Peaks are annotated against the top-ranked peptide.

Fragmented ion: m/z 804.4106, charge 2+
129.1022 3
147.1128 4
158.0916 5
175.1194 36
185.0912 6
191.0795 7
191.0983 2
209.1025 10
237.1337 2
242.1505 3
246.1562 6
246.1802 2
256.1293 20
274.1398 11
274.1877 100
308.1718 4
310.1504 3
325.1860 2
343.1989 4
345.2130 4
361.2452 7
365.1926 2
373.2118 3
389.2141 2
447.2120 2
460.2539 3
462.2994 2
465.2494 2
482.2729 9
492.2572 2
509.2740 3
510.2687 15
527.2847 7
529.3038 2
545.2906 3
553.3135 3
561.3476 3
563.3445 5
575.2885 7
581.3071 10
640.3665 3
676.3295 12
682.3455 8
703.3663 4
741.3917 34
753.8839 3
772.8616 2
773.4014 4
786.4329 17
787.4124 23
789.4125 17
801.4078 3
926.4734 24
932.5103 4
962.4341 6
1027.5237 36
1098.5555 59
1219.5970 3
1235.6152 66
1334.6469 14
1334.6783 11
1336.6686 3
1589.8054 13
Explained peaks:
175.1194 → y1
274.1877 → y2
389.2141 → y3
575.2885 → y5
676.3295 → y6
789.4125 → y7
926.4734 → y8
1027.5237 → y9
1098.5555 → y10
1235.6152 → y11
1334.6783 → y12
703.3663 → y13++
753.8839 → y14++
274.1398 → b3
373.2118 → b4
510.2687 → b5
581.3071 → b6
682.3455 → b7
932.5103 → b9
1219.5970 → b12
1334.6469 → b13
158.0916 → y1-NH3
185.0912 → b2-H2O
256.1293 → b3-H2O
492.2572 → b5-H2O
801.4078 → b8-H2O
345.2130 → a4
482.2729 → a5
553.3135 → a6
209.1025 → int. HA
237.1337 → int. VH
308.1718 → int. AVH
310.1504 → int. HAT
447.2120 → int. HATH
First choice: TTAVHATHLTGEDVR [0.99]
Mods: none
Chemical formula: C67H110N22O24
Theoretical neutral mass: 1606.8063 Da
Error: +0.2 ppm
Backbone bonds with an ion: 13 of 14
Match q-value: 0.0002
Protein: 8-oxoguanine deaminase (SRIMR7_24830, A0ABY3Z5G1)
Residues: 286-300
Neutral mass: 1606.807 Da
Residues the ladder does not order: G11-E12

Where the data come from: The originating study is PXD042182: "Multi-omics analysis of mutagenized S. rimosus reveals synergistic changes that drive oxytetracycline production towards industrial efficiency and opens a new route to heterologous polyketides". Sample source (organism): Streptomyces rimosus subsp. rimosus. Proteolytic enzyme: trypsin. Analysis was carried out on Q Exactive HF. The peak lists were processed by MaxQuant, which moves fragments of known charge to their 1+ m/z.